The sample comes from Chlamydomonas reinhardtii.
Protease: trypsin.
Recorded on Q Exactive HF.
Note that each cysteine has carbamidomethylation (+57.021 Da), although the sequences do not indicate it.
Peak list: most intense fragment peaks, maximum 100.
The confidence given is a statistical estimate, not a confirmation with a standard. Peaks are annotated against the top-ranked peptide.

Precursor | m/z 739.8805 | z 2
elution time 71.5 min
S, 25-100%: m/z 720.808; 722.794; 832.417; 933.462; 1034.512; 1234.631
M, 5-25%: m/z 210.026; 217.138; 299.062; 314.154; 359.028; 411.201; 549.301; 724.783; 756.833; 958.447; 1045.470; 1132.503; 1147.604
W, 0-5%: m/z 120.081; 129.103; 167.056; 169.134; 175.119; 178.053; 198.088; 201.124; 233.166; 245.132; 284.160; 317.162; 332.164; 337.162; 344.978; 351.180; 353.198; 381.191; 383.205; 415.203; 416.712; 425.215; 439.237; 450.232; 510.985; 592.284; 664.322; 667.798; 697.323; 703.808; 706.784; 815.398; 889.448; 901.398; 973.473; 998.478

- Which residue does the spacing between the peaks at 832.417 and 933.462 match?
  They sit 101.045 apart, and that matches threonine (T) (residue mass 101.048).

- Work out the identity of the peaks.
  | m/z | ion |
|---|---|
| 175.119 | y1 |
| 201.124 | int. SL |
| 217.138 | a2 |
| 245.132 | b2 |
| 314.154 | b3-H2O |
| 332.164 | b3 |
| 416.712 | y8++ |
| 450.232 | y4 |
| 549.301 | y5 |
| 664.322 | y6 |
| 815.398 | y8-NH3 |
| 832.417 | y8 |
| 933.462 | y9 |
| 1034.512 | y10 |
| 1147.604 | y11 |
| 1234.631 | y12 |

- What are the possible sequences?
  IMSLTTPADVSSTR (confidence 99%)

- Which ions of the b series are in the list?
  b2 and b3.

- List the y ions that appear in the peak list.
  y1, y4, y5, y6, y8, y9, y10, y11 and y12.

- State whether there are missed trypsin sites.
  Missed cleavages: none.

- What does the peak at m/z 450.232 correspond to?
  m/z 450.232 corresponds to y4, i.e. the last 4 residues (SSTR), charge 1+.